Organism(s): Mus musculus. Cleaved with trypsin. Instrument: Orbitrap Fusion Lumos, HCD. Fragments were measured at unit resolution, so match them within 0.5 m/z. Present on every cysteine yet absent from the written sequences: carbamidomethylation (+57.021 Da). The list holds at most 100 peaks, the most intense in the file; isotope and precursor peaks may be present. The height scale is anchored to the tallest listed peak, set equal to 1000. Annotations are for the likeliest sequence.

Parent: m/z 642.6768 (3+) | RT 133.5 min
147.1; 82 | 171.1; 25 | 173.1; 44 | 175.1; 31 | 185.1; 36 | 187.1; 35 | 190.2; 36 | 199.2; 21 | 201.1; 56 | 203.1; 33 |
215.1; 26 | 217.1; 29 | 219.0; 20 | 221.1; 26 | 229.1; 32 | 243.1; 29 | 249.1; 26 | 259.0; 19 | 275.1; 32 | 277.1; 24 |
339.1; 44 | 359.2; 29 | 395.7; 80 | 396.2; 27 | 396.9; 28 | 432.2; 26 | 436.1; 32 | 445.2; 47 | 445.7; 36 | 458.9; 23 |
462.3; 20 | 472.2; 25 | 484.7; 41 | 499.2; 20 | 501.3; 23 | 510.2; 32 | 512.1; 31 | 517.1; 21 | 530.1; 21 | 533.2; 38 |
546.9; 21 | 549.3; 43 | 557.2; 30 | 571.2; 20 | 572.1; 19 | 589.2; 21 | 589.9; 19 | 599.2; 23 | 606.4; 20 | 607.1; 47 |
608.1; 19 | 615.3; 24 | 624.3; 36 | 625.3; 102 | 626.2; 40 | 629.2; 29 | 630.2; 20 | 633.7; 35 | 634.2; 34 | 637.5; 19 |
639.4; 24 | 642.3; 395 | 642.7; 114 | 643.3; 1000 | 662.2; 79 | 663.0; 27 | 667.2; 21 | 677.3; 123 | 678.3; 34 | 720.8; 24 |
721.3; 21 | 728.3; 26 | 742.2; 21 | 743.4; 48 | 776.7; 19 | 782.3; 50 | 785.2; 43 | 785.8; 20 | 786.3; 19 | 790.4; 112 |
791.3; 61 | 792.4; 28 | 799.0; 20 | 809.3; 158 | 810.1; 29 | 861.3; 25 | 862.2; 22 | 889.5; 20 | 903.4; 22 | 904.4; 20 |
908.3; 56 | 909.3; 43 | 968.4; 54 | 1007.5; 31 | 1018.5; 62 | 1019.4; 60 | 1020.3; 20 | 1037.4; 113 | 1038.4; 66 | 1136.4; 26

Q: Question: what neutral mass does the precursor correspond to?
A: 1925.009 Da, where the mass equals 3 times (m/z − 1.00728).

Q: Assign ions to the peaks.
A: 175.1 = y_1, 432.2 = y_3, 533.2 = y_4, 662.2 = y_5, 809.3 = y_6, 908.3 = y_7, 1037.4 = y_8, 1136.4 = y_9, 625.3 = y_10 2+, 436.1 = b_4, 549.3 = b_5, 275.1 = b_5 2+, 677.3 = b_6, 339.1 = b_6 2+, 790.4 = b_7, 395.7 = b_7 2+, 889.5 = b_8, 445.2 = b_8 2+, 1018.5 = b_9, 663.0 = y_5 13C, 678.3 = b_6 13C, 810.1 = y_6 13C, 1038.4 = y_8 13C

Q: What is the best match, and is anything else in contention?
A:
1. HANIIQLVEVFETQER (0.99)

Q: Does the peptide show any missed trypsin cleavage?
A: No site was missed.

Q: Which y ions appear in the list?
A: y1, y3, y4, y5, y6, y7, y8, y9 and y10.

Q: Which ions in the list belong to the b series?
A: b4, b5, b6, b7, b8 and b9.

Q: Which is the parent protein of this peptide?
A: Serine/threonine-protein kinase H1 (Pskh1, Q91YA2), residues 152 to 167.